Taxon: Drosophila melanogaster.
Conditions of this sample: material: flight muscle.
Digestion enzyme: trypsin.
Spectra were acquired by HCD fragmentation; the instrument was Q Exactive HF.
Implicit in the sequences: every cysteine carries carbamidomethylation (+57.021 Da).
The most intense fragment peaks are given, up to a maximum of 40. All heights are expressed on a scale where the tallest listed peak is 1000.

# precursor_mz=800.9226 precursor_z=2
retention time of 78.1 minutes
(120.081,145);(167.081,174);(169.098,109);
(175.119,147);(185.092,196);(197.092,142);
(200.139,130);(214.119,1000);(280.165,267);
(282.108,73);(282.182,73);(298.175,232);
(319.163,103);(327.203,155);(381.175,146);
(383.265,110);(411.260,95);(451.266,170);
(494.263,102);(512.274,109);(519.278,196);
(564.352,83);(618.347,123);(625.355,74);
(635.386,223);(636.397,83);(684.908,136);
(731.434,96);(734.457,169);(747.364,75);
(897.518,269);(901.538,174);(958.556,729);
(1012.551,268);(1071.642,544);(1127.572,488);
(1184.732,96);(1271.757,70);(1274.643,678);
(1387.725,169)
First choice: VNIFDDYVAIYIR
Assignment confidence: 99%
Chemical formula: C76H113N17O21
Precursor error: +0.6 ppm
Bond coverage: 10 of 12
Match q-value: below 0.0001
Protein: Bent, isoform F (bt, D1YSG0)
Protein positions: 7399-7411
Organism: Drosophila melanogaster
Neutral mass: 1599.831 Da
Residues the ladder does not order: V1-N2, Y11-I12
Identified fragments: 214.119: b2, 1274.643: y10, 1127.572: y9, 897.518: y7, 1012.551: y8, 635.386: y5, 451.266: y3, 734.457: y6, 1387.725: y11, 327.203: b3, 175.119: y1, 120.081: immonium F, 197.092: b2-NH3, 564.352: y4